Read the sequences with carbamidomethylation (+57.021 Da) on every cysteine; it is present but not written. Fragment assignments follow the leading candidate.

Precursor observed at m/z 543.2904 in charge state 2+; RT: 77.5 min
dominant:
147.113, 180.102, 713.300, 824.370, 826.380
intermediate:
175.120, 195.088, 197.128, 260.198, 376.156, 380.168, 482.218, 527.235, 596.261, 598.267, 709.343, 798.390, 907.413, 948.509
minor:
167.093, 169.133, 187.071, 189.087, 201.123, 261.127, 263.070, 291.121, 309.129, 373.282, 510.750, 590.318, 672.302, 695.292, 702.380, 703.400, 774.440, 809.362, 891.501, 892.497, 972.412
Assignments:
* 147.113 = y1 +K
* 260.198 = y2 +I
* 373.282 = y3 +L
* 891.501 = y8
* 948.509 = y9 +G
* 195.088 = b2 +HG
* 309.129 = b3 +N
* 380.168 = b4 +A
* 527.235 = b5 +F
* 598.267 = b6 +A
* 713.300 = b7 +D
* 826.380 = b8 +L
* 291.121 = b3-H2O
* 695.292 = b7-H2O
* 809.362 = b8-NH3
* 167.093 = a2
* 798.390 = a8
* 187.071 = AD internal
* 892.497 = y8 isotope
Candidates:
1. HGNAFADLIK | 0.99
Formula: C49H76N14O14; Calculated mass: 1084.5665 Da; Share of listed intensity explained: 51%; Backbone bonds with an ion: 9 of 9; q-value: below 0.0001; From protein: Protein-arginine deiminase C-terminal domain-containing protein (Bd1936, Q6MLS0); Protein positions: 152-161; Organism: Bdellovibrio bacteriovorus; Measured neutral mass: 1084.566 Da
Probably mixed in: LM[+15.9949]DLNCFR (2+, m/z 542.75): y1 175.120, b2 261.127, b3 376.156, y3 482.218, y4 596.261, y5 709.343, y6 824.370

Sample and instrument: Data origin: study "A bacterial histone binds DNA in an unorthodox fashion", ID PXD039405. Recorded for this sample: organism: Bdellovibrio bacteriovorus; material: cells; extract: whole cell extract; method: Q Exactive, HCD, 120 min gradient. The peptides result from digestion with trypsin. Precursors were fragmented using HCD.